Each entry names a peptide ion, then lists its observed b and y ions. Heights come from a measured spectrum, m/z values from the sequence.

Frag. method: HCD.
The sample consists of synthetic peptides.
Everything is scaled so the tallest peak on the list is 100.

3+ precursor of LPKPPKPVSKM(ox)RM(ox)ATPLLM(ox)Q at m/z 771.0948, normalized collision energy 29
- 147.076/100.0 (y1)
- 211.144/19.4 (b2)
- 294.112/88.2 (y2)
- 339.239/29.7 (b3)
- 407.196/15.0 (y3)
- 436.292/8.4 (b4)
- 617.333/24.8 (y5)
- 847.976/23.2 (b15^2)
- 953.044/49.5 (b17^2)
- 987.023/33.3 (y17^2)
- 1009.586/50.6 (b18^2)
- 1083.104/22.4 (b19^2)

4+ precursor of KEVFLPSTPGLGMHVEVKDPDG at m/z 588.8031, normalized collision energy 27
- 258.145/3.6 (b2)
- 288.119/20.4 (y3)
- 357.213/3.4 (b3)
- 357.713/3.5 (b6^2)
- 380.180/4.5 (y7^2)
- 403.146/3.9 (y4)
- 484.238/84.8 (y14^3)
- 498.243/2.1 (y9^2)
- 504.282/14.1 (b4)
- 517.921/6.3 (y15^3)
- 531.241/3.9 (y5)
- 531.953/2.2 (b15^3)
- 579.282/11.8 (y17^3)
- 592.274/6.7 (y11^2)
- 617.366/48.1 (b5)
- 630.309/4.3 (y6)
- 648.816/5.3 (y12^2)
- 677.327/21.2 (y13^2)
- 725.853/100.0 (y14^2)
- 759.352/6.5 (y7)
- 776.377/8.8 (y15^2)
- 797.427/2.5 (b15^2)
- 801.451/13.8 (b7)
- 819.893/5.1 (y16^2)
- 858.420/3.6 (y8)
- 868.420/5.5 (y17^2)
- 902.498/15.9 (b8)

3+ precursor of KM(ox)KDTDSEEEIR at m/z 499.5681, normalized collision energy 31
- 175.119/28.0 (y1)
- 260.133/2.7 (b4^2)
- 276.138/6.1 (b2)
- 288.203/53.1 (y2)
- 310.657/2.4 (b5^2)
- 368.171/35.8 (b6^2)
- 381.685/5.5 (y6^2)
- 411.687/7.5 (b7^2)
- 417.246/44.0 (y3)
- 476.208/9.8 (b8^2)
- 519.260/5.1 (b4)
- 540.729/6.9 (b9^2)
- 546.288/100.0 (y4)
- 605.251/10.4 (b10^2)
- 611.283/5.5 (y10^2)
- 620.307/7.2 (b5)
- 675.331/44.8 (y5)
- 684.801/14.1 (y11^2)
- 735.334/7.2 (b6)
- 762.363/58.1 (y6)
- 822.366/2.9 (b7)
- 877.390/10.0 (y7)
- 951.409/3.4 (b8)
- 978.437/3.9 (y8)
- 1093.464/3.5 (y9)

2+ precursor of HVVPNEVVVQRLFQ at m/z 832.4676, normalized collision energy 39
- 147.076/3.7 (y1)
- 237.135/100.0 (b2)
- 294.145/3.4 (y2)
- 336.203/30.0 (b3)
- 407.229/0.6 (y3)
- 547.299/0.7 (b5)
- 563.330/6.2 (y4)
- 676.341/1.4 (b6)
- 691.389/5.8 (y5)
- 775.410/1.2 (b7)
- 790.457/8.9 (y6)
- 874.478/0.6 (b8)
- 889.525/12.2 (y7)
- 988.594/13.4 (y8)
- 1117.636/5.9 (y9)
- 1231.679/7.7 (y10)
- 1328.732/86.2 (y11)
- 1427.801/28.4 (y12)
- 1526.869/5.0 (y13)

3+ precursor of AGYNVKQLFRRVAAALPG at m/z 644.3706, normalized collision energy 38
- 129.066/3.5 (b2)
- 173.092/100.0 (y2)
- 286.176/2.1 (y3)
- 292.129/4.1 (b3)
- 406.172/6.1 (b4)
- 505.241/2.3 (b5)
- 713.936/8.8 (y13^2)
- 752.431/3.8 (b13^2)
- 763.470/6.1 (y14^2)
- 787.949/13.1 (b14^2)
- 820.491/15.1 (y15^2)
- 823.468/32.5 (b15^2)
- 880.010/6.2 (b16^2)
- 902.023/2.6 (y16^2)
- 930.534/3.9 (y17^2)

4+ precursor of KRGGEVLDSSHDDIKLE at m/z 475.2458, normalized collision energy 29
- 148.060/27.1 (y1)
- 261.145/28.0 (y2)
- 264.648/9.0 (b5^2)
- 285.203/0.9 (b2)
- 314.182/22.3 (b6^2)
- 370.724/11.9 (b7^2)
- 389.239/10.0 (y3)
- 389.535/6.3 (b11^3)
- 399.246/1.9 (b4)
- 424.542/9.1 (y11^3)
- 427.878/7.6 (b12^3)
- 428.238/12.8 (b8^2)
- 435.222/13.5 (y7^2)
- 457.565/1.2 (y12^3)
- 466.220/14.5 (b13^3)
- 471.754/6.6 (b9^2)
- 478.738/6.9 (y8^2)
- 502.324/10.2 (y4)
- 515.270/6.5 (b10^2)
- 522.254/25.1 (y9^2)
- 528.289/23.8 (b5)
- 546.613/1.7 (b15^3)
- 579.767/100.0 (y10^2)
- 583.799/2.1 (b11^2)
- 584.308/8.1 (b16^3)
- 590.627/4.5 (y16^3)
- 617.350/6.3 (y5)
- 627.357/21.9 (b6)
- 636.309/54.5 (y11^2)
- 685.844/5.1 (y12^2)
- 698.826/19.8 (b13^2)
- 732.377/14.4 (y6)
- 740.441/1.6 (b7)
- 755.368/16.3 (b14^2)
- 819.416/4.1 (b15^2)
- 855.468/1.2 (b8)
- 869.436/2.3 (y7)